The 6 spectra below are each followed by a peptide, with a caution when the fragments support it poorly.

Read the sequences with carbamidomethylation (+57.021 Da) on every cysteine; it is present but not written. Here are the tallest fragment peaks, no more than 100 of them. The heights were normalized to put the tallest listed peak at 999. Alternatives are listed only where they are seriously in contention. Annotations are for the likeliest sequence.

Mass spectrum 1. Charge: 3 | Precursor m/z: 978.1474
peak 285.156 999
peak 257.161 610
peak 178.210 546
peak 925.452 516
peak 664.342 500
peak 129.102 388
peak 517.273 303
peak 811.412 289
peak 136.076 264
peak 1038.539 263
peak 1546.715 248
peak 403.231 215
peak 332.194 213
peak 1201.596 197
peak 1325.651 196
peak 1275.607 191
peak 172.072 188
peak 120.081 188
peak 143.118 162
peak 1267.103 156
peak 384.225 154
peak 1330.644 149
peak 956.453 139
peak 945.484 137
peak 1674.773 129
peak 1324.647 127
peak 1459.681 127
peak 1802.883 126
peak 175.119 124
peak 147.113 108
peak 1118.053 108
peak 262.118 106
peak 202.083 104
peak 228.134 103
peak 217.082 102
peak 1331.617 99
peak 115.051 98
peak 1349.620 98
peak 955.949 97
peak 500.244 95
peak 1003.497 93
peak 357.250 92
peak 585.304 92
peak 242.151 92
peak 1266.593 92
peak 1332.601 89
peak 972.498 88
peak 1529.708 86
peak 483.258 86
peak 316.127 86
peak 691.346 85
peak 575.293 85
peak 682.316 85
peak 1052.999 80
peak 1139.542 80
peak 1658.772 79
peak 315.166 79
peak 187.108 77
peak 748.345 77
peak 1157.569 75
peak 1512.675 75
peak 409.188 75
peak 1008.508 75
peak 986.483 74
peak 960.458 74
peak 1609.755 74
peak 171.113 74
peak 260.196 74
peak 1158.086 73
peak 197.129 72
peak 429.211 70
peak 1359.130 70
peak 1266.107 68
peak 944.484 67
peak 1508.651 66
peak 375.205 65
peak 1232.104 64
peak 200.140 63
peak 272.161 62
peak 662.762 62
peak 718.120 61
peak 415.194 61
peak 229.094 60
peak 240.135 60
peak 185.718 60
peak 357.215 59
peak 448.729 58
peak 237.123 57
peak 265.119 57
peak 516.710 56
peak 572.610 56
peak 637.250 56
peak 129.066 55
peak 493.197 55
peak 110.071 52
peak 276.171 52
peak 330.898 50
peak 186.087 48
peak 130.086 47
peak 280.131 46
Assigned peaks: 120.081 [imm. F], 129.102 [y1-H2O], 130.086 [y1-NH3], 136.076 [imm. Y], 147.113 [y1], 200.140 [y2-H2O], 285.156 [NLG internal], 315.166 [y3-NH3], 316.127 [SNN internal], 332.194 [y3], 357.215 [GIVS internal], 375.205 [LNF internal], 403.231 [y4], 409.188 [NFF internal], 415.194 [VSNN internal], 429.211 [SNNL internal], 500.244 [y5-NH3], 517.273 [y5], 664.342 [y6], 925.452 [y8], 1038.539 [y9], 1201.596 [y10], 1266.107 [y22-H2O++], 1266.593 [y22-NH3++], 1267.103 [y22-NH3++ isotope], 1324.647 [y23++], 1330.644 [y11], 1459.681 [y12], 1529.708 [y13-NH3], 1546.715 [y13], 1674.773 [y14], 1802.883 [y15]
Possible identities: {"[+42.0106]-AGIVSNNLGNFKQSEEYLNFFNANAK via the M+1 peak": "40%", "[+42.0106]-AGIVSN[+0.9840]NLGNFKQSEEYLNFFNANAK": "30%", "[+42.0106]-AGIVSNNLGN[+0.9840]FKQSEEYLNFFNANAK": "15%", "[+42.0106]-AGIVSNN[+0.9840]LGNFKQSEEYLNFFNANAK": "10%"}
Deamidation and a 13C precursor both add about 1 Da.

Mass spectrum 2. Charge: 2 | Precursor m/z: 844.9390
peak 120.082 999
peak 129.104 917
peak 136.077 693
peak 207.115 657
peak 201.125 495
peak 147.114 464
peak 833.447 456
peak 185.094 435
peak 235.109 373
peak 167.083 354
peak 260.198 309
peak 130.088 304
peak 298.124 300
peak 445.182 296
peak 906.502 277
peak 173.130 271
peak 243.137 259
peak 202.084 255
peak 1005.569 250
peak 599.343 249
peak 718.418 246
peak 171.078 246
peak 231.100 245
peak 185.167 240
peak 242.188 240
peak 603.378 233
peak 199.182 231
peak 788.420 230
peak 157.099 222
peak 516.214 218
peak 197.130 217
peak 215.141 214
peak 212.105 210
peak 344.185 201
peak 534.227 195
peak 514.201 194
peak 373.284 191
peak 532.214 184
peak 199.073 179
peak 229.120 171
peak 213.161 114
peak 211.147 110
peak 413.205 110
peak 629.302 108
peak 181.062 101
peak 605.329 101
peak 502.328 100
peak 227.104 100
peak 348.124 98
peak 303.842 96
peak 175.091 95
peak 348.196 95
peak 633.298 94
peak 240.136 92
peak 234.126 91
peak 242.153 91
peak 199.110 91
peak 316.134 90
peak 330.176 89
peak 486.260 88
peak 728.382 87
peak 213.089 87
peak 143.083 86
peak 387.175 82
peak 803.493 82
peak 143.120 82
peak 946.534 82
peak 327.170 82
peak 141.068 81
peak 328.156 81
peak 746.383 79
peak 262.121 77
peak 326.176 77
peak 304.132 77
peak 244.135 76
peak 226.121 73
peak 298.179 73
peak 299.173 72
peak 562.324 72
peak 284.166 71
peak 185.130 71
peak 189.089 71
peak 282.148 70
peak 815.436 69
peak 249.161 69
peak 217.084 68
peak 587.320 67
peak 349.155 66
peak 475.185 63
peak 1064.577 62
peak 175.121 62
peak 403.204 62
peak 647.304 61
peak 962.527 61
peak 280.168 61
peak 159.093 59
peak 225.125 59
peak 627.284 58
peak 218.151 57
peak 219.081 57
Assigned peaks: 120.082 [imm. F], 129.104 [y1-H2O], 130.088 [y1-NH3], 136.077 [imm. Y], 147.114 [y1], 242.188 [b2], 260.198 [y2], 373.284 [y3], 502.328 [y4], 599.343 [y5-NH3], 728.382 [b6-H2O], 746.383 [b6]
Possible identities: {"KIFN[+0.9840]NQYYNEIIK via the M+1 peak": "25%", "KIFNNQ[+0.9840]YYN[+0.9840]EIIK": "20%", "KIFNN[+0.9840]QYYN[+0.9840]EIIK": "20%", "KIFN[+0.9840]NQYYN[+0.9840]EIIK": "15%", "something else": "20%"}

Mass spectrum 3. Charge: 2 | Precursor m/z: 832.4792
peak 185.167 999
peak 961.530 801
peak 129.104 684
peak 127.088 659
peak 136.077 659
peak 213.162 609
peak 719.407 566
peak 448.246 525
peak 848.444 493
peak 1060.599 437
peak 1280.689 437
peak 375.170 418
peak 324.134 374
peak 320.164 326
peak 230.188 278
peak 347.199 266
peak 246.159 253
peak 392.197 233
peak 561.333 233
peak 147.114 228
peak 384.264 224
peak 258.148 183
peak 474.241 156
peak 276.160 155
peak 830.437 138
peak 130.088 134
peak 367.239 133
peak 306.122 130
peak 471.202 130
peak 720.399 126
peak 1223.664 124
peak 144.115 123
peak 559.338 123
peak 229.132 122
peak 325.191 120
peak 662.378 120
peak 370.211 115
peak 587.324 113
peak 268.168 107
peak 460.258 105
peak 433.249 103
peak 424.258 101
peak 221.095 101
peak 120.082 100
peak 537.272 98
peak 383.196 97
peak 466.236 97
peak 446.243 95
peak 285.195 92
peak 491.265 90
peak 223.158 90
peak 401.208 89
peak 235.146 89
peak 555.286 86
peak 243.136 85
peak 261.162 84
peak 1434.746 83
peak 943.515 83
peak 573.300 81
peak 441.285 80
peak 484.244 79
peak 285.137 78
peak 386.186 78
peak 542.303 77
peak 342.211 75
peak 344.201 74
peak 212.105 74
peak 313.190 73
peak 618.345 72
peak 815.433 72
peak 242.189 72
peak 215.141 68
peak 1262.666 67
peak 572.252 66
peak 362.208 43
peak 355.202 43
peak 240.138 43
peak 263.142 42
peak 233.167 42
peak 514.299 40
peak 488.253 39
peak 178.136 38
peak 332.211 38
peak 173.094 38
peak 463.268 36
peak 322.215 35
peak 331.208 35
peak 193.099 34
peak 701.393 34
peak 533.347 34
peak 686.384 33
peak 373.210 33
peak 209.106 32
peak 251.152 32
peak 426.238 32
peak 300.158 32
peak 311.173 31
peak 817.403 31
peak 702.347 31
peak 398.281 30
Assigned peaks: 129.104 [y1-H2O], 130.088 [y1-NH3], 136.077 [imm. Y], 147.114 [y1], 258.148 [y2-H2O], 276.160 [y2], 300.158 [LEG internal], 320.164 [GYV internal], 342.211 [VLE internal], 347.199 [y3], 373.210 [GTLT internal], 401.208 [LEGT internal], 433.249 [GYVL internal], 448.246 [y4], 561.333 [y5], 662.378 [y6], 701.393 [y7-H2O], 719.407 [y7], 720.399 [y7 isotope], 830.437 [y8-H2O], 848.444 [y8], 943.515 [y9-H2O], 961.530 [y9], 1060.599 [y10], 1223.664 [y11], 1262.666 [y12-H2O], 1280.689 [y12]
Possible identities: {"[+42.0106]-VLKGYVLEGTLTAEK via the M+1 peak": "70%", "VLK[+42.0106]GYVLEGTLTAEK via the M+1 peak": "25%"}
The fragments leave the site open.

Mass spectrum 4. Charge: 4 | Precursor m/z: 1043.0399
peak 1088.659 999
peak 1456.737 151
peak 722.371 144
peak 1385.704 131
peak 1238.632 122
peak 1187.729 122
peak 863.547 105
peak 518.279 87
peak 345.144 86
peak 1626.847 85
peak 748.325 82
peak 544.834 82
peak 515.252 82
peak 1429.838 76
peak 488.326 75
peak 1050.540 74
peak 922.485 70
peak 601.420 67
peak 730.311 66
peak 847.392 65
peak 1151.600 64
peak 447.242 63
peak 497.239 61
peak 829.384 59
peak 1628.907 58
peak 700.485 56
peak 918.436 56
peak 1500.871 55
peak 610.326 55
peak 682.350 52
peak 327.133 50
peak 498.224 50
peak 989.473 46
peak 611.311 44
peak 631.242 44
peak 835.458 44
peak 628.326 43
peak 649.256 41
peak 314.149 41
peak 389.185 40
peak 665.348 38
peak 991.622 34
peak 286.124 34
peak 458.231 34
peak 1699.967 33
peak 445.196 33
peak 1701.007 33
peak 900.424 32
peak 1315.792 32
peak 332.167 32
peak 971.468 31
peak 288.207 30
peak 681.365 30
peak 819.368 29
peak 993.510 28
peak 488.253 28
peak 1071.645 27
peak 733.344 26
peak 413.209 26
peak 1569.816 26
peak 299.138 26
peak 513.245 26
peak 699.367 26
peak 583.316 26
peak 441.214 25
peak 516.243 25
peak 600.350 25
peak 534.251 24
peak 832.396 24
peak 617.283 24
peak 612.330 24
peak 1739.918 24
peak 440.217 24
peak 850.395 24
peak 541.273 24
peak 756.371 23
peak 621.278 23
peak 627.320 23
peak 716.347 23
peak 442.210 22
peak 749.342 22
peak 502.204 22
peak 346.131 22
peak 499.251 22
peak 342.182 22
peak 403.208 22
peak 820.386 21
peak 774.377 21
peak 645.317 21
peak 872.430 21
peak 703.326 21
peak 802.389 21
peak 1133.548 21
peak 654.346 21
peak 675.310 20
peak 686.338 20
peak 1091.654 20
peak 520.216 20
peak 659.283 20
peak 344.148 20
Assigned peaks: 286.124 [b3-H2O], 288.207 [y2], 314.149 [QAN internal], 342.182 [NQV internal], 344.148 [DEV internal], 346.131 [TDE internal], 389.185 [PQY internal], 442.210 [QANQ internal], 445.196 [TDEV internal], 488.253 [VPQY internal], 488.326 [y4], 502.204 [b5-H2O], 520.216 [b5], 544.834 [y9++], 631.242 [b6-H2O], 649.256 [b6], 700.485 [y6], 730.311 [b7-H2O], 748.325 [b7], 829.384 [b8-H2O], 847.392 [b8], 863.547 [y7], 900.424 [b9-H2O], 918.436 [b9], 971.468 [b10-H2O], 989.473 [b10], 1071.645 [y9-NH3], 1088.659 [y9], 1187.729 [y10], 1315.792 [y11], 1429.838 [y12], 1500.871 [y13], 1699.967 [y15]
Possible identities: {"ATMTDEVVAATTN[+0.9840]SILTQSAM[+15.9949]AMIAQANQVPQYVLSLLR via the M+1 peak": "65%", "ATMTDEVVAATTNSILTQ[+0.9840]SAM[+15.9949]AMIAQANQVPQYVLSLLR via the M+1 peak": "15%", "ATMTDEVVAATTN[+0.9840]SILTQ[+0.9840]SAM[+15.9949]AMIAQANQVPQYVLSLLR": "5%", "something else": "15%"}
Deamidation and a 13C precursor both add about 1 Da.

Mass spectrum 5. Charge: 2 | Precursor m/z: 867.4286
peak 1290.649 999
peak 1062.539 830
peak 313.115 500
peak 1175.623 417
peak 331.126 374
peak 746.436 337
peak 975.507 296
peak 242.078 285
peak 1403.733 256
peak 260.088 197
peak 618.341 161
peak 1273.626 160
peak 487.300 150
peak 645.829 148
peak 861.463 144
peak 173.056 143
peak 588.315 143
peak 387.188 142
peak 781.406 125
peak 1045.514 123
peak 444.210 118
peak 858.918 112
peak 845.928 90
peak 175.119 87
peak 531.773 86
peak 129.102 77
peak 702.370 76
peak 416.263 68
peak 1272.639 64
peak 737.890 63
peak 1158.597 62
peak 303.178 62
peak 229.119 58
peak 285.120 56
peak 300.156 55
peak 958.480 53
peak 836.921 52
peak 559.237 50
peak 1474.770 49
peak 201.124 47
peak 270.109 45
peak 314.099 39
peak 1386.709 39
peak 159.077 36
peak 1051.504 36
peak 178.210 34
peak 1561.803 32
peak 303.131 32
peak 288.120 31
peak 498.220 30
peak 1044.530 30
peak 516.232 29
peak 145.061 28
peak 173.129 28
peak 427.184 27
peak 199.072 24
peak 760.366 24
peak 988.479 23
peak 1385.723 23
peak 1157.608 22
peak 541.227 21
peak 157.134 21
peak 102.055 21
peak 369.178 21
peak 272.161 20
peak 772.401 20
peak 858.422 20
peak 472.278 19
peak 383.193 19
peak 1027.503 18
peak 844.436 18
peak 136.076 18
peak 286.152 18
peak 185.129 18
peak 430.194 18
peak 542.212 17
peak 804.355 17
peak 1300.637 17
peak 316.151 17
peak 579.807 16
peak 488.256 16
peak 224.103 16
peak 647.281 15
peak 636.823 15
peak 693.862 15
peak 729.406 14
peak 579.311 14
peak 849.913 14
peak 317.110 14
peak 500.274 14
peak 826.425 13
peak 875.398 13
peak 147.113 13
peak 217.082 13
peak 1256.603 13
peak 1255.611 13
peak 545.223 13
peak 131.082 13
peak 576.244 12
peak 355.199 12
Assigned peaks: 102.055 [imm. E], 131.082 [SA-CO internal], 157.134 [AI-CO internal], 159.077 [SA internal], 173.129 [LS-CO internal], 175.119 [y1], 185.129 [AI internal], 201.124 [LS internal], 229.119 [ID internal], 272.161 [SAI internal], 286.152 [y2-NH3], 300.156 [AID internal], 303.178 [y2], 316.151 [DLS internal], 317.110 [SND internal], 387.188 [SAID internal], 416.263 [y3], 430.194 [DLSN internal], 487.300 [y4], 488.256 [y8++], 531.773 [y9++], 579.311 [y10-H2O++], 579.807 [y10-NH3++], 588.315 [y10++], 618.341 [y5], 636.823 [y11-H2O++], 645.829 [y11++], 693.862 [y12-NH3++], 702.370 [y12++], 729.406 [y6-NH3], 737.890 [y13++], 746.436 [y6], 772.401 [y14-H2O++], 781.406 [y14++], 844.436 [y7-NH3], 858.422 [precursor-NH3++], 858.918 [precursor-NH3++ isotope], 861.463 [y7], 958.480 [y8-NH3], 975.507 [y8], 1044.530 [y9-H2O], 1045.514 [y9-NH3], 1062.539 [y9], 1157.608 [y10-H2O], 1158.597 [y10-NH3], 1175.623 [y10], 1272.639 [y11-H2O], 1273.626 [y11-NH3], 1290.649 [y11], 1385.723 [y12-H2O], 1386.709 [y12-NH3], 1403.733 [y12], 1474.770 [y13], 1561.803 [y14]
Possible identities: {"[+42.0106]-ESAIDLSNDKMALQR via the M+1 peak": "99%"}
Intensity explained: 69%

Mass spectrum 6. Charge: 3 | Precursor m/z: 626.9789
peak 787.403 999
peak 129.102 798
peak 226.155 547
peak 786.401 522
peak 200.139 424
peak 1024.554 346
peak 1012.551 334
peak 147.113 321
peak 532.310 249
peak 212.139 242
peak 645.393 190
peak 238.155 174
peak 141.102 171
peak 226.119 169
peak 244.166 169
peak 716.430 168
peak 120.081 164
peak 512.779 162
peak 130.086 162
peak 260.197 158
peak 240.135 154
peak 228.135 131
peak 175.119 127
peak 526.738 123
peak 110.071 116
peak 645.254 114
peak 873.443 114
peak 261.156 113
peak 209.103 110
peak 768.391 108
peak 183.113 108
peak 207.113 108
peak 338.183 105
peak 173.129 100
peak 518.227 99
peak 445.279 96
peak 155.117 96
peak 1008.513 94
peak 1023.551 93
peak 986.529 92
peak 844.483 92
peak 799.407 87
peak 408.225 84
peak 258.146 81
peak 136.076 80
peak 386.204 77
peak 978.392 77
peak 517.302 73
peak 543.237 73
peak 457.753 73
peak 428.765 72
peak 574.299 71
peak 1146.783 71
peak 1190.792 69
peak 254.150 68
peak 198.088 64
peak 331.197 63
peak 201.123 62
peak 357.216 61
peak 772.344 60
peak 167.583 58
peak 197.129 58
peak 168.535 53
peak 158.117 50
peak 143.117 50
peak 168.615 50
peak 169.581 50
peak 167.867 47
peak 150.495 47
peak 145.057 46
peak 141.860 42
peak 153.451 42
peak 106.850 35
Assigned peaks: -
Possible identities: none found

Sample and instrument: Sampled organism(s): Borreliella burgdorferi. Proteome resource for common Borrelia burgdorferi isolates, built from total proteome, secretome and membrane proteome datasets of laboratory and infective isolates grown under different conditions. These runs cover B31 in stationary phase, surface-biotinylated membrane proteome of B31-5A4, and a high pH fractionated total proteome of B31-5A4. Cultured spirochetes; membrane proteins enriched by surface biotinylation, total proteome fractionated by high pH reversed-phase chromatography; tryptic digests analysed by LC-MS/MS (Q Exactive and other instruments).